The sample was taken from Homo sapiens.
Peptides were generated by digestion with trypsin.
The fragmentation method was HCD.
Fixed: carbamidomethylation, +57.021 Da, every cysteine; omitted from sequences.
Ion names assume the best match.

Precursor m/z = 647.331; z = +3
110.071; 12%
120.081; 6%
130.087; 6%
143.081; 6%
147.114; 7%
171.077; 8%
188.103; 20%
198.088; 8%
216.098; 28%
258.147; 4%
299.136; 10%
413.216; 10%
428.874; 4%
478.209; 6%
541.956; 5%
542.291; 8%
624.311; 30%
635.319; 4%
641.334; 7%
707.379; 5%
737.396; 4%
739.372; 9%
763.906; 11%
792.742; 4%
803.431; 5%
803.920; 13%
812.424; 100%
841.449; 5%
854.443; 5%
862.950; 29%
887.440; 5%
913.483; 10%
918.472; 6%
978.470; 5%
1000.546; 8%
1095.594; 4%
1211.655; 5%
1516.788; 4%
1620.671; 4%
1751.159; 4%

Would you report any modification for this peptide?
Negative.

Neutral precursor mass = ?
The neutral mass is 1938.971 Da, from (m/z − 1.00728) × 3.

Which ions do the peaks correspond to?
y1 +K (147.114), y3 +HE (413.216), y5 +PN (624.311), y6 +I (737.396), y12 2+ (763.906), y13 2+ +P (812.424), y13 3+ (541.956), y14 2+ +T (862.950), y15 2+ +T (913.483), b2 +NT (216.098), b12 2+ (707.379), y1-NH3 (130.087), y2-H2O (258.147), y13-H2O 2+ (803.431), y13-NH3 2+ (803.920), y14-NH3 2+ (854.443), b2-H2O (198.088), b3-H2O (299.136), a2 (188.103), parent-H2O 3+ (641.334), PNHE internal (478.209), imm(H) (110.071), imm(F) (120.081), y13 3+ 13C (542.291)

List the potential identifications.
NTTPNFVRCIIPNHEK
Reliability: confident